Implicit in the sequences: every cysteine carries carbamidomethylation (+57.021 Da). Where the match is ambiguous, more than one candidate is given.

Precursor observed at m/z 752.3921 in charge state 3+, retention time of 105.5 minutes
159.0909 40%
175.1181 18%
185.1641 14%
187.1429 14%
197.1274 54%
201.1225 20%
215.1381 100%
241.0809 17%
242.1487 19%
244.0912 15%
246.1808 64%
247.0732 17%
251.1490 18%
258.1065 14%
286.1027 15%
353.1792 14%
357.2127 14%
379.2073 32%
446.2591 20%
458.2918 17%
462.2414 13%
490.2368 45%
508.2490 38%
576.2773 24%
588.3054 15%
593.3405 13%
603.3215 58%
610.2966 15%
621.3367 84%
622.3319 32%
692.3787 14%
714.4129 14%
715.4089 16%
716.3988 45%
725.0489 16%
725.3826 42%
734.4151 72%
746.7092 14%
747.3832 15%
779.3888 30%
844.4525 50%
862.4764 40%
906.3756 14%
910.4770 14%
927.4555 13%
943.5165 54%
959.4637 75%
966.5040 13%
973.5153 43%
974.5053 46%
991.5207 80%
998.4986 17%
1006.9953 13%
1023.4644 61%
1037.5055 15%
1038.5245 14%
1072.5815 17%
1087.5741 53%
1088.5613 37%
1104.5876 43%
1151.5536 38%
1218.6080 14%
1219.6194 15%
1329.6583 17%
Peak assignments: 246.1808 is y2 | 446.2591 is y4 | 779.3888 is y7 | 1023.4644 is y9 | 1151.5536 is y10 | 576.2773 is y10++ | 508.2490 is b4 | 621.3367 is b5 | 734.4151 is b6 | 862.4764 is b7 | 991.5207 is b8 | 1104.5876 is b9 | 357.2127 is y3-H2O | 959.4637 is y9-CH4SO | 998.4986 is y17-NH3++ | 353.1792 is b3-H2O | 490.2368 is b4-H2O | 603.3215 is b5-H2O | 716.3988 is b6-H2O | 844.4525 is b7-H2O | 973.5153 is b8-H2O | 974.5053 is b8-NH3 | 1087.5741 is b9-NH3 | 215.1381 is a2 | 593.3405 is a5 | 746.7092 is parent-NH3+++ | 242.1487 is internal IQ | 251.1490 is internal HL | 258.1065 is internal QE | 379.2073 is internal IQH
Ranking:
#1 EIQHLIQEIKDESM(ox)VAEVK | confident
Chemical formula: C97H163N25O34S
Precursor error: +1.3 ppm
Intensity explained: 65%
Neutral mass: 2254.154 Da
Order taken from the database: E1-H4, D11-E12, S13-V15, A16-E17, V18-K19

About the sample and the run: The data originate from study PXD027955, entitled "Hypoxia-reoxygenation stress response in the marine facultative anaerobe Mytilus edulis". The sample is from Mytilus edulis. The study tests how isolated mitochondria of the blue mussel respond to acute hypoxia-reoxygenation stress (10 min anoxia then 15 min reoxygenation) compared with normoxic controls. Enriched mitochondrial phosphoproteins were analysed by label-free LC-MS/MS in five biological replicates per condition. Proteins were proteolysed with trypsin. The experiment used Q Exactive as its mass spectrometer.